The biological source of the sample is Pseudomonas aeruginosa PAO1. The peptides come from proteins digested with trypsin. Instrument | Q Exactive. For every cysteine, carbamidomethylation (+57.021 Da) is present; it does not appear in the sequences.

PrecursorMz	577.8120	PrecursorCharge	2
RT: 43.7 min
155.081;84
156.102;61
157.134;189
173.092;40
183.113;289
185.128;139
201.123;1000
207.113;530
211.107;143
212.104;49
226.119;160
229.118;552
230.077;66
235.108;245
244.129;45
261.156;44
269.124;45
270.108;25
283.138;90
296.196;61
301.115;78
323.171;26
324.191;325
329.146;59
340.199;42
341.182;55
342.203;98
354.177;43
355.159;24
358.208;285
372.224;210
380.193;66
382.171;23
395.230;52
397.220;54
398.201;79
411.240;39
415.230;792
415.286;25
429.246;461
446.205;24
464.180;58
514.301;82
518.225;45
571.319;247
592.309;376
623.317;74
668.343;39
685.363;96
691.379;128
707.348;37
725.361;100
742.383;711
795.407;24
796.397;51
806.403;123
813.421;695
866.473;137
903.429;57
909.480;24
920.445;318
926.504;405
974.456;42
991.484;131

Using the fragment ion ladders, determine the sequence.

For precursor m/z 577.8120 and charge 2+: neutral mass 1153.609 Da.

y ions read from the C-terminal end; the starting point is water plus a proton (19.018):
y2 261.156: +242.138 = possibly E + L/I, or K + N
y3 358.208: +97.052 = P
y4 415.230: +57.022 = G
y5 514.301: +99.071 = V
y6 571.319: +57.018 = G
y7 685.363: +114.044 = N
y8 742.383: +57.020 = G
y9 813.421: +71.038 = A
y10 926.504: +113.083 = L/I
Remainder from the last y ion to MH+: 228.11 = possibly D + L/I, or E + V, or M + P

Beginning at a proton (1.007), read the b ions from the N-terminus:
b2 229.118: +228.111 = possibly D + L/I, or E + V, or M + P
b3 342.203: +113.085 = L/I

These singly charged ions give only part of the sequence: [gap 228.111]LAGNGVGP[gap 242.138]. I and L are not distinguished.

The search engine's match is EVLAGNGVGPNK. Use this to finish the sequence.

- EV: calculated 228.111, observed 228.111
- NK: calculated 242.138, observed 242.138
Whole peptide: calculated 1153.609 Da, measured 1153.609.

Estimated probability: 99%
Ion assignments:
- int. GP, 155.081
- int. LA-CO, 157.134
- int. LA, 185.128
- a2, 201.123
- b2-H2O, 211.107
- int. PN, 212.104
- b2, 229.118
- y2-NH3, 244.129
- y2, 261.156
- int. GPN, 269.124
- b3-H2O, 324.191
- y3-H2O, 340.199
- y3-NH3, 341.182
- b3, 342.203
- y3, 358.208
- b4-H2O, 395.230
- y4-H2O, 397.220
- y4-NH3, 398.201
- y4, 415.230
- y5, 514.301
- y6, 571.319
- b7-H2O, 623.317
- y7-NH3, 668.343
- y7, 685.363
- y8-NH3, 725.361
- y8, 742.383
- y9-NH3, 796.397
- y9, 813.421
- y10-NH3, 909.480
- y10, 926.504
- b11-NH3, 991.484
Probably co-isolated: YANDVYGPQK (2+, m/z 577.78): b2 235.108, y3 372.224, y4 429.246, b4 464.180, y5 592.309, y6 691.379, y7 806.403, y8 920.445